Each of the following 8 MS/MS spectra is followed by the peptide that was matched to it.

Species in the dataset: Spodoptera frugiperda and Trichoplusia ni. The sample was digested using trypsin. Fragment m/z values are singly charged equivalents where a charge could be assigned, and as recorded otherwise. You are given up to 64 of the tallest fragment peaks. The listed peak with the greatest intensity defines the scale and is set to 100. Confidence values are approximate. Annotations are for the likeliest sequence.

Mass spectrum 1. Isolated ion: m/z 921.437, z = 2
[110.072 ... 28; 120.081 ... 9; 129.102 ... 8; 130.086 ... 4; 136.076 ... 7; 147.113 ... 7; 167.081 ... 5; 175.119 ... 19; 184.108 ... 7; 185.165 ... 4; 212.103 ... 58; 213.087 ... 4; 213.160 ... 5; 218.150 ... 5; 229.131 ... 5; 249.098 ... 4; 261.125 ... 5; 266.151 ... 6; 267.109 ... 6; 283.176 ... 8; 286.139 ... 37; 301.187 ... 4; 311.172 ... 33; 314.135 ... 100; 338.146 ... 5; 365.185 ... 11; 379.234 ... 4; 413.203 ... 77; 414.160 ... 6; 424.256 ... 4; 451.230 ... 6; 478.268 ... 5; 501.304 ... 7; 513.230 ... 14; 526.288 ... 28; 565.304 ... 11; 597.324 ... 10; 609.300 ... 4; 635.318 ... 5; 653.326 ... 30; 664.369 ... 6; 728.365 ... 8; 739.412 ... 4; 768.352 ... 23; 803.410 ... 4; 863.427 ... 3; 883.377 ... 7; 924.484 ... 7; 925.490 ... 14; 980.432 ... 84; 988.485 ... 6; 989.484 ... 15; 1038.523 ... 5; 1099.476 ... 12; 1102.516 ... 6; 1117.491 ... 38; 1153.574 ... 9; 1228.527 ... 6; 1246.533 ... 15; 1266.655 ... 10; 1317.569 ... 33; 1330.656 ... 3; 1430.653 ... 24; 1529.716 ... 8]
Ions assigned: y1-H2O+ = 129.102; y1-NH3+ = 130.086; immonium Y = 136.076; y1+ = 147.113; y2+ = 218.150; y3-CH4SO+ = 301.187; y3+ = 365.185; b4+ = 414.160; y4+ = 478.268; y5-CH4SO+ = 501.304; b5+ = 513.230; y5+ = 565.304; y6-CH4SO+ = 664.369; y6+ = 728.365; y8-CH4SO+ = 924.484; y8+ = 988.485; y9-CH4SO+ = 1038.523; y9+ = 1102.516
Top hit: SDPNVLNNPYYSLM(ox)AK
Confidence in the match: probable, 90%
Modified residues: oxidation on M14
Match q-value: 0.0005
Stretches of unproven order: S1-N4, L6-N7, P9-Y10

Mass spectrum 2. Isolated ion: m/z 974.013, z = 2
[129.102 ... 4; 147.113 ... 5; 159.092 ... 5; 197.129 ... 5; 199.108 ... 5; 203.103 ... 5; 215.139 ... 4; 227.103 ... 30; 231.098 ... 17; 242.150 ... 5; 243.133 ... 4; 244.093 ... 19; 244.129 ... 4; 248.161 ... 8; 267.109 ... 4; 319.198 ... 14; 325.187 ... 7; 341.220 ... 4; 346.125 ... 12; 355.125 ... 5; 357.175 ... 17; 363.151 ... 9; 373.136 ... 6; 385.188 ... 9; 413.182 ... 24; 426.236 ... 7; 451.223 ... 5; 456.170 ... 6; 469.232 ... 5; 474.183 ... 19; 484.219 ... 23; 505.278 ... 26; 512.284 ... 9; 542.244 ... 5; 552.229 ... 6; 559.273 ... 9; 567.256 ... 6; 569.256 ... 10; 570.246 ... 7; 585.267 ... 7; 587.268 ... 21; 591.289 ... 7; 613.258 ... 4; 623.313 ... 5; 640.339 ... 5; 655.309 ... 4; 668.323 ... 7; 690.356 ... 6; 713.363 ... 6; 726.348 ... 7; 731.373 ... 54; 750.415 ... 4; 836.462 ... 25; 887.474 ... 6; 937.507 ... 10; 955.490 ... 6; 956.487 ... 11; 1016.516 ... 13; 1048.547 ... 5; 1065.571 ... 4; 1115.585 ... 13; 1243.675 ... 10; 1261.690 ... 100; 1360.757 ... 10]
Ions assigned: y1-H2O+ = 129.102; y1+ = 147.113; internal-VP = 197.129; internal-TP = 199.108; a2+ = 203.103; b2+ = 231.098; internal-QL = 242.150; internal-DQ = 244.093; internal-HE = 267.109; internal-PVQ = 325.187; internal-QLV = 341.220; b3+ = 346.125; internal-EDQ-H2O = 355.125; internal-DQL = 357.175; internal-EDQ = 373.136; internal-PVQT = 426.236; b4-H2O+ = 456.170; b4+ = 474.183; y4+ = 512.284; a5+ = 559.273; b5-H2O+ = 569.256; b5-NH3+ = 570.246; b5+ = 587.268; internal-PVQHE = 591.289; y5-NH3+ = 623.313; y5+ = 640.339; b6-H2O+ = 668.323; internal-PVQHEV = 690.356; y7+ = 836.462; y8+ = 937.507; y9-NH3+ = 1048.547; y9+ = 1065.571; y11-H2O+ = 1243.675; y11+ = 1261.690; y12+ = 1360.757
Top hit: TEDQLVPVQTPVQHEVK
Confidence in the match: secure, 99%
Modified residues: none
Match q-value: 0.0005
Stretches of unproven order: T1-E2, P7-V8, P11-V12, H14-V16

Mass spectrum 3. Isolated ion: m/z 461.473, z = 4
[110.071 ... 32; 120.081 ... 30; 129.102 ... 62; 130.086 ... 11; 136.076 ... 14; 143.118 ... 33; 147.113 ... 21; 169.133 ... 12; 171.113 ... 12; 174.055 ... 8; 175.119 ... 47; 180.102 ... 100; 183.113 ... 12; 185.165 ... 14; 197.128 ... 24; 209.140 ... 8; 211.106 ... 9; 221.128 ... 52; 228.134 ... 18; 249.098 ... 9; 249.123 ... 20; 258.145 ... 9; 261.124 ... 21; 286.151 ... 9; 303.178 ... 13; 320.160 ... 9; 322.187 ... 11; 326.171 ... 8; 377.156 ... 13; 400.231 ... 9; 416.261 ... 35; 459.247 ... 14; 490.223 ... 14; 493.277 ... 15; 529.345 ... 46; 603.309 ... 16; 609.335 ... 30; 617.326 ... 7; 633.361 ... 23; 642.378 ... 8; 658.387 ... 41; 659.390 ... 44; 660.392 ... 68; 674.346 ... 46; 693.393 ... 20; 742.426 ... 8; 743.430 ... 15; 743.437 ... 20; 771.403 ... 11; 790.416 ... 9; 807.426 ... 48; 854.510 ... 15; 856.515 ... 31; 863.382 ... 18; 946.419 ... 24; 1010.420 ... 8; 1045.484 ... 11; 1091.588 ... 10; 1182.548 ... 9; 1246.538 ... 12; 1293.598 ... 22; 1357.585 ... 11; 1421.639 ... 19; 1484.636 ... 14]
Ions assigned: immonium H = 110.071; immonium F = 120.081; a2+ = 143.118; b2+ = 171.113; y1+ = 175.119; b3+ = 228.134; y2+ = 322.187; y3+ = 459.247; y7+ = 863.382; y8-CH4SO+ = 946.419; y8+ = 1010.420; y9-CH4SO+ = 1045.484; y10-CH4SO+ = 1182.548; y10+ = 1246.538; y11-NH3+ = 1357.585
Top hit: IGGIQQHVM(ox)SEGMHFR
Confidence in the match: secure, 98%
Modified residues: oxidation on M9
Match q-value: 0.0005
Stretches of unproven order: I1-G2, I4-Q6, H7-V8, S10-M13

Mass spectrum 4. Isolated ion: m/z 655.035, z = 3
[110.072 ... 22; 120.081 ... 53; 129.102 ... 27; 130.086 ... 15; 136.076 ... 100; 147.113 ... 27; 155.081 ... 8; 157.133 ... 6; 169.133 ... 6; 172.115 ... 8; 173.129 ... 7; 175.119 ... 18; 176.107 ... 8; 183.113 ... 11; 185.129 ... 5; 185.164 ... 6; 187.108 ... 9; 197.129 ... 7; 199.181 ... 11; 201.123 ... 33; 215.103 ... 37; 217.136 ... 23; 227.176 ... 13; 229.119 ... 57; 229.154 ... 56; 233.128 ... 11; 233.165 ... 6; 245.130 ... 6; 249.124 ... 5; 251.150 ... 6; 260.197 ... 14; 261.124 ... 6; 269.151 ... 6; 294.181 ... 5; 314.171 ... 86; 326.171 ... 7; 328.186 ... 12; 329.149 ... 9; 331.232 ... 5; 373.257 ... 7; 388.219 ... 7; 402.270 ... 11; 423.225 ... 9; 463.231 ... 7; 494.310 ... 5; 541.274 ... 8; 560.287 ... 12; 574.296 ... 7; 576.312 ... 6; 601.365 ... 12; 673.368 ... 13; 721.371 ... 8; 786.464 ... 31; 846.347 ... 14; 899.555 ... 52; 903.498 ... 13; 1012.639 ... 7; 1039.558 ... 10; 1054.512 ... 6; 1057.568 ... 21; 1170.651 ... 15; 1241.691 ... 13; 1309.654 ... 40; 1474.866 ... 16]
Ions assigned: immonium H = 110.072; y1-H2O+ = 129.102; y1-NH3+ = 130.086; immonium Y = 136.076; y1+ = 147.113; a2+ = 201.123; b2+ = 229.119; y2+ = 260.197; internal-PPV = 294.181; internal-PVE = 326.171; y3+ = 331.232; y4+ = 402.270; internal-PPVE = 423.225; internal-PVEH = 463.231; internal-PPVEH = 560.287; internal-PVEHL = 576.312; internal-PPVEHL = 673.368; y15++ = 786.464; y9+ = 899.555; y10+ = 1012.639; y14+ = 1474.866
Top hit: IDYPPVEHLPSSLIAALK
Confidence in the match: secure, 99%
Modified residues: none
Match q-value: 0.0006
Stretches of unproven order: I1-D2, P5-H8, P10-I14

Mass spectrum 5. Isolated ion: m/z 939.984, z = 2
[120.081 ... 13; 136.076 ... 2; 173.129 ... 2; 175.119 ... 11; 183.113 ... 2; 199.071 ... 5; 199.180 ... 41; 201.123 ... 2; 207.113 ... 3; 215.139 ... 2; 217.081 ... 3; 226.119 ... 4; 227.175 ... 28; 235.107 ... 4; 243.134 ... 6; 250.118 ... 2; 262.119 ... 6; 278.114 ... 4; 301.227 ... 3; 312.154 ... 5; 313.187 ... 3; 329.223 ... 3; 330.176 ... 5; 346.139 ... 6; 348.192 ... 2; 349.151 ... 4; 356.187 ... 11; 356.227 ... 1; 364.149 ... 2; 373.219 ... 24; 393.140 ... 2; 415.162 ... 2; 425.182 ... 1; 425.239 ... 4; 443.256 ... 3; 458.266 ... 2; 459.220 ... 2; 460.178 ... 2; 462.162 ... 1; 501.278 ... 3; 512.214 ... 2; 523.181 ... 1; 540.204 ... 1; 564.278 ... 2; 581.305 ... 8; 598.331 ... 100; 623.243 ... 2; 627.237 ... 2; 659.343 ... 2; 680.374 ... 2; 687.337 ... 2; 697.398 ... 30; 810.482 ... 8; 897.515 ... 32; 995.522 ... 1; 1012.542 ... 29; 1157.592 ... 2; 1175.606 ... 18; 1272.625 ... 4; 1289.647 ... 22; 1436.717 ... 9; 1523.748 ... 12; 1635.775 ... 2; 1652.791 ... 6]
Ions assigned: immonium F = 120.081; immonium Y = 136.076; internal-SI-CO = 173.129; y1+ = 175.119; internal-SI-H2O = 183.113; internal-ES-H2O = 199.071; a2+ = 199.180; internal-SI = 201.123; internal-SF-CO = 207.113; internal-LE-CO = 215.139; internal-ES = 217.081; internal-PQ = 226.119; b2+ = 227.175; internal-SF = 235.107; internal-LE = 243.134; internal-NY-CO = 250.118; internal-FN = 262.119; internal-NY = 278.114; internal-ESF-H2O = 346.139; internal-SFN = 349.151; internal-ESF = 364.149; y3+ = 373.219; internal-NYD = 393.140; internal-FNY = 425.182; b4-H2O+ = 425.239; y4+ = 501.278; internal-SFNY = 512.214; y5-NH3+ = 581.305; y5+ = 598.331; y6-NH3+ = 680.374; b6-NH3+ = 687.337; y6+ = 697.398; y7+ = 810.482; y8+ = 897.515; y9-NH3+ = 995.522; y9+ = 1012.542; y10-H2O+ = 1157.592; y10+ = 1175.606; y11-NH3+ = 1272.625; y11+ = 1289.647; y12+ = 1436.717; y13+ = 1523.748; y14-NH3+ = 1635.775; y14+ = 1652.791
Top hit: LLESFNYDSIVPQPTR
Confidence in the match: secure, 99%
Modified residues: none
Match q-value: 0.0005
Protein: Transcription factor Sox-8 (LOC118272886, A0A9R0EMA2)
Location: 23-38
Taxon: Spodoptera frugiperda
Stretches of unproven order: P14-T15

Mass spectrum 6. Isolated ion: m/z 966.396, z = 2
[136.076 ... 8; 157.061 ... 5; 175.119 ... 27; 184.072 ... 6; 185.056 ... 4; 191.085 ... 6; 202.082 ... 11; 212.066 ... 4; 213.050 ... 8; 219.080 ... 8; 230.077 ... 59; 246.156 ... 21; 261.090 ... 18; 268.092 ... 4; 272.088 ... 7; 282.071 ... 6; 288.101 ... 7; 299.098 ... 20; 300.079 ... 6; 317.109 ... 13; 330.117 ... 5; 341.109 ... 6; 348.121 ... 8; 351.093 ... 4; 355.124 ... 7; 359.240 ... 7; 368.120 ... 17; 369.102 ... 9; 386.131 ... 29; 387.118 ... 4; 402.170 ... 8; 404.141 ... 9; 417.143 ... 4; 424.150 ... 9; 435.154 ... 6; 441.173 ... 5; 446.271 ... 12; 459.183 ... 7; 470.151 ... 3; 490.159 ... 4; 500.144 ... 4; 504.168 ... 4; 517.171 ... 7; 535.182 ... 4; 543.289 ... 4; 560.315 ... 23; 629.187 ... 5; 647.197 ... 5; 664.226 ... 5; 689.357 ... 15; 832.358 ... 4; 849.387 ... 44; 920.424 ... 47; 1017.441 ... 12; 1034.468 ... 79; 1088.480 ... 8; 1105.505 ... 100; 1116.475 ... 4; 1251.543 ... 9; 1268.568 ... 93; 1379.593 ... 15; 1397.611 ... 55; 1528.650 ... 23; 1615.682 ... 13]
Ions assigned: immonium Y = 136.076; y1+ = 175.119; internal-SM-CO = 191.085; a2+ = 202.082; b2-H2O+ = 212.066; b2-NH3+ = 213.050; internal-SM = 219.080; b2+ = 230.077; y2+ = 246.156; internal-ME = 261.090; b3-H2O+ = 299.098; b3-NH3+ = 300.079; b3+ = 317.109; internal-SME = 348.121; y3+ = 359.240; b4-H2O+ = 386.131; b4-NH3+ = 387.118; b4+ = 404.141; internal-SSME = 435.154; y4+ = 446.271; b5-H2O+ = 517.171; b5+ = 535.182; y5-NH3+ = 543.289; y5+ = 560.315; b6-NH3+ = 647.197; b6+ = 664.226; y6+ = 689.357; y7-NH3+ = 832.358; y7+ = 849.387; y8+ = 920.424; y9-NH3+ = 1017.441; y9+ = 1034.468; y10-NH3+ = 1088.480; y10+ = 1105.505; y11-NH3+ = 1251.543; y11+ = 1268.568; y12-H2O+ = 1379.593; y12+ = 1397.611; y13+ = 1528.650; y14+ = 1615.682
Top hit: NDSSMEYANAC(cam)ENSIAR
Confidence in the match: secure, 99%
Modified residues: carbamidomethylation on C11
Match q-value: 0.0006
Protein: Piwi-like protein Siwi (LOC118265711, A0A2H1VJ96)
Location: 566-582
Taxon: Spodoptera frugiperda
Stretches of unproven order: N1-D2

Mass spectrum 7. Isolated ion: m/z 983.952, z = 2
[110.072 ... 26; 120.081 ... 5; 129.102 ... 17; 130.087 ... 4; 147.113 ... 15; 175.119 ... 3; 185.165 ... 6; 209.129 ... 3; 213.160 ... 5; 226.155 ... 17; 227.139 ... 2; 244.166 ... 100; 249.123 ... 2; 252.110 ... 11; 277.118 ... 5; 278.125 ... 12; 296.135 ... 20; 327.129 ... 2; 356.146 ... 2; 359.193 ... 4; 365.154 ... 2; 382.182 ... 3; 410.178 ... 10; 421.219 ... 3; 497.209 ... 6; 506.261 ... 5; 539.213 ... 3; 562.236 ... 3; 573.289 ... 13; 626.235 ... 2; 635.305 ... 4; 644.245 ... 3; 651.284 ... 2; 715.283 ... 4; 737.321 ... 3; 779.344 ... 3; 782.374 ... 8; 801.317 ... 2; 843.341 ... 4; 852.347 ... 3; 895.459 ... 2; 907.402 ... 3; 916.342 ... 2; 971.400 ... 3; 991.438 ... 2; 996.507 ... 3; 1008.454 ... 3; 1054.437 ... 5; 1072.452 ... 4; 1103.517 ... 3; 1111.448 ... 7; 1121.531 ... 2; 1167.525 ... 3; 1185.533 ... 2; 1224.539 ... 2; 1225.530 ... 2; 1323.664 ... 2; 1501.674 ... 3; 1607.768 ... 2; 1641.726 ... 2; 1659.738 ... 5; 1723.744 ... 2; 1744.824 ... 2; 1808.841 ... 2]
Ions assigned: immonium H = 110.072; immonium F = 120.081; y1-H2O+ = 129.102; y1-NH3+ = 130.087; y1+ = 147.113; y2-H2O+ = 226.155; y2-NH3+ = 227.139; y2+ = 244.166; internal-FE-CO = 249.123; internal-HN = 252.110; internal-FE = 277.118; b3-H2O+ = 278.125; b3+ = 296.135; y3+ = 359.193; a4+ = 382.182; b4+ = 410.178; b5+ = 497.209; y4+ = 506.261; internal-FEFD = 539.213; b6-H2O+ = 626.235; y5+ = 635.305; b6+ = 644.245; b7-CH4SO+ = 651.284; b7+ = 715.283; b8-CH4SO+ = 779.344; y6+ = 782.374; b8+ = 843.341; y7+ = 895.459; b9-CH4SO+ = 907.402; b9+ = 971.400; y8+ = 996.507; b10-CH4SO+ = 1008.454; b10-H2O+ = 1054.437; b10+ = 1072.452; b11-CH4SO+ = 1121.531; b11-H2O+ = 1167.525; b11+ = 1185.533; y11+ = 1323.664; y14-CH4SO+ = 1607.768; b15-CH4SO+ = 1659.738; b15+ = 1723.744; y15-CH4SO+ = 1744.824; y15+ = 1808.841
Top hit: SAHNSM(ox)AQQTIFEFDPK
Confidence in the match: secure, 99%
Modified residues: oxidation on M6
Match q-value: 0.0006
Stretches of unproven order: S1-A2

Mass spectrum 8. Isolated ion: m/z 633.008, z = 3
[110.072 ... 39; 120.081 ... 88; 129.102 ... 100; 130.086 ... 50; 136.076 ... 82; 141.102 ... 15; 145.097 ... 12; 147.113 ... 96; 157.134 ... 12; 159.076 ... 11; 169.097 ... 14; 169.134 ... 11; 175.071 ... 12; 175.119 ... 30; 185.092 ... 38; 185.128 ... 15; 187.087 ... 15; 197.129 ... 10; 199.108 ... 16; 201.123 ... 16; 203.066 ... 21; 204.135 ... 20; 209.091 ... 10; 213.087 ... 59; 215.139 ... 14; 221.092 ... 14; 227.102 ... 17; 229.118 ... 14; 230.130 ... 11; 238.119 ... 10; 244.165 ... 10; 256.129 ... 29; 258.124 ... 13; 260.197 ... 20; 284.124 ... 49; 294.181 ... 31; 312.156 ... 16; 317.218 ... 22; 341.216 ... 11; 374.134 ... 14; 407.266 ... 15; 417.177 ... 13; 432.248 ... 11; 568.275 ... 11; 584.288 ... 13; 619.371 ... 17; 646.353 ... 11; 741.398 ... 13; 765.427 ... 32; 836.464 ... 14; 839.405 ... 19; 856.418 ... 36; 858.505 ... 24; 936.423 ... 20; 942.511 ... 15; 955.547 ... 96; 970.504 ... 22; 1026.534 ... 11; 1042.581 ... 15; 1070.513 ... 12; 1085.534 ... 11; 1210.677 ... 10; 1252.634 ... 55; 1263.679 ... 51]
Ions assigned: immonium H = 110.072; y1+ = 175.119; a2+ = 230.130; b2+ = 258.124; y5+ = 619.371; y8+ = 858.505; y9+ = 955.547; y10+ = 1042.581; y12+ = 1210.677
Top hit: AWSALASPASPPAAPHPLR
Confidence in the match: probable, 90%
Modified residues: none
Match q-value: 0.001
Stretches of unproven order: A1-W2, S3-S7, P8-A9, P12-A14, P15-L18